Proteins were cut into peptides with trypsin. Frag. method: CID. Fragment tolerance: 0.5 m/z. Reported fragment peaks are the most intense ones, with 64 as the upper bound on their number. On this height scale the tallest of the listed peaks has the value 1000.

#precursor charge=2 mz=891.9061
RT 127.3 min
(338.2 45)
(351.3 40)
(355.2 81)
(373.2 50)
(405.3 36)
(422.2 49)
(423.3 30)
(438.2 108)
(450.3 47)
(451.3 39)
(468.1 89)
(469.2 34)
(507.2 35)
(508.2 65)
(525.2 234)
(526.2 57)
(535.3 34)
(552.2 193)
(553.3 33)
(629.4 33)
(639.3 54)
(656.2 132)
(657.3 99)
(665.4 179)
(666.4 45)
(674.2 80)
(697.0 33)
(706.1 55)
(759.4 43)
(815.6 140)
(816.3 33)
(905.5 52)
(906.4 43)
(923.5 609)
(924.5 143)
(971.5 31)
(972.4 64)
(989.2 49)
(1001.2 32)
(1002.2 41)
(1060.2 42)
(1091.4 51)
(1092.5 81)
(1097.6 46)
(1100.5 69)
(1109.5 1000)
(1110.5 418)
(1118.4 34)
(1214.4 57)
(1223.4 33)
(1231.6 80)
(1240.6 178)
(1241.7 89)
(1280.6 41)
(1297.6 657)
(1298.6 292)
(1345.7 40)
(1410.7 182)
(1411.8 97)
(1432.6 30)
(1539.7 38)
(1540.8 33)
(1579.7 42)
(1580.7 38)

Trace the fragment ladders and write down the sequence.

Neutral mass 1781.798 Da (precursor m/z 891.9061, 2+).

y ladder as read from the C-terminus, with water plus a proton (19.018) as the base:
y? 351.3: +332.3 = an unassigned stretch
y? 438.2: +86.9 = S
y? 552.2: +114.0 = N
y? 665.4: +113.2 = L/I
y? 923.5: +258.1 = a mass that would fit E + E
y? 1109.5: +186.0 = W
y? 1240.6: +131.1 = M
y? 1297.6: +57.0 = G
y? 1410.7: +113.1 = L/I
y? 1539.7: +129.0 = E
Remainder from the last y ion to MH+: 243.1 = perhaps D + K/Q, or E + N, or G + W, or R + S (order unknown)

For the b series, read from the N-terminus and start from a proton (1.007):
b? 373.2: +372.2 = a mass that would fit W + W
b? 674.2: +301.0 = perhaps D + W (order unknown)
b? 1118.4: +444.2 = an unassigned stretch
b? 1231.6: +113.2 = L/I
b? 1345.7: +114.1 = N
b? 1432.6: +86.9 = S
b? 1579.7: +147.1 = F
From the final b ion to the full peptide (MH+, water subtracted): 185.1 = perhaps A + N, or G + K/Q (order unknown)

Partial sequence: <243.1>ELGMW<258.1>LNSF<185.1>. Any L could be I.

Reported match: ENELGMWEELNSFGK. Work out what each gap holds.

EN accounts for the 243.1 gap (calc. 243.086).
EE accounts for the 258.1 gap (calc. 258.085).
GK accounts for the 185.1 gap (calc. 185.116).
The whole peptide comes to 1781.793 Da, against 1781.798 measured.

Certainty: very high, 99%
Matched peaks: y(3) = 351.3, b(3)-H2O = 355.2, b(3) = 373.2, y(4) = 438.2, b(4)-H2O = 468.1, b(5)-H2O = 525.2, y(5)-NH3 = 535.3, y(5) = 552.2, y(5) 13C = 553.3, b(6)-H2O = 656.2, y(6) = 665.4, y(6) 13C = 666.4, b(6) = 674.2, y(8)-H2O = 905.5, y(8) = 923.5, y(8) 13C = 924.5, b(8)-H2O = 971.5, b(8)-NH3 = 972.4, y(9)-H2O = 1091.4, y(9)-NH3 = 1092.5, b(9)-H2O = 1100.5, y(9) = 1109.5, y(9) 13C = 1110.5, b(9) = 1118.4, b(10) = 1231.6, y(10) = 1240.6, y(10) 13C = 1241.7, y(11)-NH3 = 1280.6, y(11) = 1297.6, y(11) 13C = 1298.6, b(11) = 1345.7, y(12) = 1410.7, y(12) 13C = 1411.8, b(12) = 1432.6, y(13) = 1539.7, y(13) 13C = 1540.8, b(13) = 1579.7, b(13) 13C = 1580.7